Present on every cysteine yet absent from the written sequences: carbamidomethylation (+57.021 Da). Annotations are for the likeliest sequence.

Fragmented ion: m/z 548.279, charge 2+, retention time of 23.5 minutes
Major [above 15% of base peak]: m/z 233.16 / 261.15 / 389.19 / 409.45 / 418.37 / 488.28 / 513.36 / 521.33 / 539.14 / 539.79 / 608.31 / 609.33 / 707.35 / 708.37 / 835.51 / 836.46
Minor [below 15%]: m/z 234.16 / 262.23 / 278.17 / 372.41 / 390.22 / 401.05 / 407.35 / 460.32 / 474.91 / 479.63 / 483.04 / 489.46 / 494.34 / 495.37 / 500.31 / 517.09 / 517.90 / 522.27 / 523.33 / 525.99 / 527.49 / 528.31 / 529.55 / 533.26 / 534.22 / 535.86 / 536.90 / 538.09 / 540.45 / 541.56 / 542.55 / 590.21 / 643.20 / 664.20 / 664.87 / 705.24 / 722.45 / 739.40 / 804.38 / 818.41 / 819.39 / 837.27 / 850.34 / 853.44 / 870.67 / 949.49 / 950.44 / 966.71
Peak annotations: 278.17 y(2); 407.35 y(3); 494.34 y(4); 608.31 y(6); 707.35 y(7); 835.51 y(8); 418.37 y(8)(2+); 261.15 b(2); 389.19 b(3); 488.28 b(4); 818.41 b(8); 949.49 b(9); 533.26 y(5)-18; 590.21 y(6)-18; 233.16 a(2); 460.32 a(4); 539.14 precursor-18(2+); 489.46 b(4) isotope; 609.33 y(6) isotope; 708.37 y(7) isotope; 819.39 b(8) isotope; 836.46 y(8) isotope; 950.44 b(9) isotope
Rank 1: FIQVGGSEMK
Estimated confidence: 0.99
PTMs: none; Elemental formula: C48H78N12O15S; Share of listed intensity explained: 64%; Bond coverage: 7 of 9; Neutral mass: 1094.543 Da

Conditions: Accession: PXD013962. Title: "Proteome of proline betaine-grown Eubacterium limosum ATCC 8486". Organism(s): Eubacterium limosum. The sample: strain: ATCC 8486; material: cells; medium: defined medium with 50 mM proline betaine; treatment: growth substrate proline betaine. Proteins were subjected to digestion with trypsin. The instrument in this experiment was Orbitrap Fusion. Fragment tolerance: 0.5 m/z.